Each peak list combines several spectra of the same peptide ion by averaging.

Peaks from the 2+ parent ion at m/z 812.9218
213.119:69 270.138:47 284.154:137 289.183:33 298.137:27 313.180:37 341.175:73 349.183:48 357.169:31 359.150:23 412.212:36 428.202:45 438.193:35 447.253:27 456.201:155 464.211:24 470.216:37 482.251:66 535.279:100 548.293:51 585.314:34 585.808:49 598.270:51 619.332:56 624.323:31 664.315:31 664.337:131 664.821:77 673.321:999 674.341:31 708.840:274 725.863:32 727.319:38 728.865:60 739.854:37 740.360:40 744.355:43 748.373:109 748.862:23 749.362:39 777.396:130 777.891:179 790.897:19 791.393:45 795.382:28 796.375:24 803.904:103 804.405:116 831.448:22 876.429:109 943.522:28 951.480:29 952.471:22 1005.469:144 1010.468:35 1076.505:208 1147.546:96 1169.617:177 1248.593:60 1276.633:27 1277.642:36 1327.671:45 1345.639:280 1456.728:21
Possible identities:
  APEGTPEIRPLDMAK (99%)
Formula: C70H117N19O23S; Monoisotopic mass: 1623.8290 Da
Matched peaks: y3 = 349.18, y4 = 464.21, y6 = 674.34, y8 = 943.52, y10 = 1169.62, y10^2 = 585.31, y12 = 1327.67, y12^2 = 664.34, y13 = 1456.73, y13^2 = 728.87, y14^2 = 777.40, b3 = 298.14, b5 = 456.20, b8 = 795.38, b9 = 951.48, b12 = 1276.63, b14^2 = 739.85, b5-H2O = 438.19, a3 = 270.14, a5 = 428.20, precursor-H2O^2 = 803.90, precursor-NH3^2 = 804.41, y10^2 M+1 = 585.81, b14^2 M+1 = 740.36, y14^2 M+1 = 777.89, b8 M+1 = 796.38, b9 M+1 = 952.47, b12 M+1 = 1277.64

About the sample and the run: The sample was obtained from Zea mays. Fragmented using CID.